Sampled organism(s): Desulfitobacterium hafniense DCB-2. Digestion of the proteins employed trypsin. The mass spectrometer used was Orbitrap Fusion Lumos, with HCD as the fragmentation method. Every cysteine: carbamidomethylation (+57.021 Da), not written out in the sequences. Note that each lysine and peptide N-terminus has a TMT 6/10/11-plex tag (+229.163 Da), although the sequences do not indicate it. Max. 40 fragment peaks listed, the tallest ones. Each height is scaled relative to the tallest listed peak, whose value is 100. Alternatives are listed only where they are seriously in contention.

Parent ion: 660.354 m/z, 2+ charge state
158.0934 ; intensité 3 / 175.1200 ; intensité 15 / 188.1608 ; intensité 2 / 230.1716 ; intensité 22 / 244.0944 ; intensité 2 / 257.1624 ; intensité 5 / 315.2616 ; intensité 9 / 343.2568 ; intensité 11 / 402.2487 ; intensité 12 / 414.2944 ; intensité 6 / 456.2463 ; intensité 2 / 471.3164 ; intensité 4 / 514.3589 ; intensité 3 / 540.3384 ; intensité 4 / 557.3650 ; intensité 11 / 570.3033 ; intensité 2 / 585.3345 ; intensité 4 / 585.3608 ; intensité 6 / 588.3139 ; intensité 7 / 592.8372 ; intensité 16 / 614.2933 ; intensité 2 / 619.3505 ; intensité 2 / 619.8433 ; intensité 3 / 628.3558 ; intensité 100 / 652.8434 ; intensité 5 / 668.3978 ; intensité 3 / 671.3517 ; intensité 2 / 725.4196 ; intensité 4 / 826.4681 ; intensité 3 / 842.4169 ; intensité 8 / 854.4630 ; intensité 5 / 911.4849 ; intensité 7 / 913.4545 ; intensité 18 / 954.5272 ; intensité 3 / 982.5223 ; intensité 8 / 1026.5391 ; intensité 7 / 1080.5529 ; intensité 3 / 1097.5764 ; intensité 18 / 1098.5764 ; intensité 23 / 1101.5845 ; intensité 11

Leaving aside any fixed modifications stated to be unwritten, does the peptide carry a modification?
Yes, this peptide has oxidation on M5.

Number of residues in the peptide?
Number of residues: 11.

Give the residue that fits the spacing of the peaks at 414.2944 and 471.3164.
The residue matching the gap of 57.0220 is glycine (G), residue mass 57.0215.

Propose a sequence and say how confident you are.
LAGNM(+15.99)GEGAVR
Posterior probability: 0.99

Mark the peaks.
- 158.0934: y1-NH3+
- 175.1200: y1+
- 230.1716: tag ion
- 244.0944: internal GEG
- 257.1624: y2-NH3+
- 315.2616: a1+
- 343.2568: b1+
- 402.2487: y4+
- 414.2944: b2+
- 471.3164: b3+
- 557.3650: a4+
- 570.3033: y6-H2O+
- 585.3608: b4+
- 588.3139: y6+
- 628.3558: prec-CH4SO++
- 668.3978: b5-CH4SO+
- 671.3517: y7-CH4SO+
- 725.4196: b6-CH4SO+
- 842.4169: y9-CH4SO+
- 854.4630: b7-CH4SO+
- 911.4849: b8-CH4SO+
- 913.4545: y10-CH4SO+
- 982.5223: b9-CH4SO+